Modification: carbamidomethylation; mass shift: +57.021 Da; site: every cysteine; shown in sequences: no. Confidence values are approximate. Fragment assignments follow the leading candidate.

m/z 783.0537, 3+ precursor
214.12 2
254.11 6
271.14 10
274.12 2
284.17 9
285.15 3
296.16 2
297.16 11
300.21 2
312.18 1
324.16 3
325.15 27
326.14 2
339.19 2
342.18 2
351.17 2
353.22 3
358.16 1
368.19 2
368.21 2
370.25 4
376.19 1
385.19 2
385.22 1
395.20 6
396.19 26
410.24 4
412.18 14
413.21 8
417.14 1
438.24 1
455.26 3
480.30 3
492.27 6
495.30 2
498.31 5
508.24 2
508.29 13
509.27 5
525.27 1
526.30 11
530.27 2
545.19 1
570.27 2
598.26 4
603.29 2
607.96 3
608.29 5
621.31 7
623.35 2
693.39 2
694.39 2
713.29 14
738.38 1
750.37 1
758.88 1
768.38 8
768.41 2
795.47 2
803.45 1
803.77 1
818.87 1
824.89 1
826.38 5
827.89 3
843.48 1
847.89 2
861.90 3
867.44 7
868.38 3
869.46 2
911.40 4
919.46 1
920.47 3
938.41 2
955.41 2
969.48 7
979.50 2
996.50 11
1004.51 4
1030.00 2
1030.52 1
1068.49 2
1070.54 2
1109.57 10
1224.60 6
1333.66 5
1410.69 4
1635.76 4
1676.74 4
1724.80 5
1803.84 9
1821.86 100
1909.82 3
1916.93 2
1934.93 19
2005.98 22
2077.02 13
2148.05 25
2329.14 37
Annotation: {"284.17": "y2 +HK", "492.27": "y4 +AH", "621.31": "y5 +E", "768.38": "y6 +F", "867.44": "y7 +V", "996.50": "y8 +E", "1109.57": "y9 +I", "1224.60": "y10 +D", "1410.69": "y11 +W", "1724.80": "y14 +AQD", "1821.86": "y15 +P", "1934.93": "y16 +L", "2005.98": "y17 +A", "2077.02": "y18 +A", "2148.05": "y19 +A", "271.14": "b3 +QAA", "342.18": "b4 +A", "413.21": "b5 +A", "526.30": "b6 +L", "623.35": "b7 +P", "694.39": "b8 +A", "603.29": "y5-H2O", "750.37": "y6-H2O", "1635.76": "y13-H2O", "818.87": "y13-NH3(2+)", "1803.84": "y15-H2O", "1916.93": "y16-H2O", "1030.00": "y18-H2O(2+)", "254.11": "b3-NH3", "324.16": "b4-H2O", "325.15": "b4-NH3", "395.20": "b5-H2O", "396.19": "b5-NH3", "508.29": "b6-H2O", "509.27": "b6-NH3", "919.46": "b10-H2O", "1333.66": "b13-H2O", "385.22": "a5", "214.12": "internal-AAA", "285.15": "internal-AAAA", "297.16": "internal-PAQ", "353.22": "internal-AALP", "358.16": "internal-DIE", "410.24": "internal-LPAQ", "412.18": "internal-PAQD", "417.14": "internal-DWD", "598.26": "internal-PAQDW", "713.29": "internal-PAQDWD"}
Potential peptides: {"QAAAALPAQDWDIEVFEAHHK": 0.99}
Elemental formula: C106H155N29O32 | Intensity explained: 75% | Bonds covered: 16 of 20 | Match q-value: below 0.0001 | Measured neutral mass: 2346.139 Da | Stretches of unproven order: Q1-A2, Q9-D10, A18-H19, H20-K21

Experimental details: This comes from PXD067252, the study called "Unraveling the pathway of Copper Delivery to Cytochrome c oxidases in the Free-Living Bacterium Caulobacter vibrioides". Sample: Caulobacter vibrioides NA1000. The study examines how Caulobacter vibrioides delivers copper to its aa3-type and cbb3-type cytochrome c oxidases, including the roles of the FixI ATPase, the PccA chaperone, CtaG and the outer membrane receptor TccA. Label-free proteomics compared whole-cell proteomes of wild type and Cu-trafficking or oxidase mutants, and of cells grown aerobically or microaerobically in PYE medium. Experimental condition: strain: NA1000; material: whole cells. The enzyme used for digestion was trypsin. Source instrument: timsTOF Pro.